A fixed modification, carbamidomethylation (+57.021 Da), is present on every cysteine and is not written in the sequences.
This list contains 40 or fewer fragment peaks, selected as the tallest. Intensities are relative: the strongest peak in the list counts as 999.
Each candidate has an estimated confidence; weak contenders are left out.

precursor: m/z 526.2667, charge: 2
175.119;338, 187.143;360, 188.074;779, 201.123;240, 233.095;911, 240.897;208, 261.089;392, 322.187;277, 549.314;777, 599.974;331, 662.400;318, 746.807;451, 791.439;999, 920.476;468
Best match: MEELNLFR
Probability: 0.99
Runners-up: none
Monoisotopic mass: 1050.5168 Da
Bond coverage: 6 of 7
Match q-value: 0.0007
Neutral mass: 1050.519 Da
Order not fixed by the main ion series: N5-L6
Peak annotations: y1 (175.119); a2 (233.095); b2 (261.089); y2 (322.187); y4 (549.314); y5 (662.400); y6 (791.439); y7 (920.476)

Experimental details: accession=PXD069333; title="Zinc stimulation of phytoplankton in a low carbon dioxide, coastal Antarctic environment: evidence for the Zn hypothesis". Proteins were subjected to digestion with trypsin. The instrument in this experiment was Orbitrap Fusion.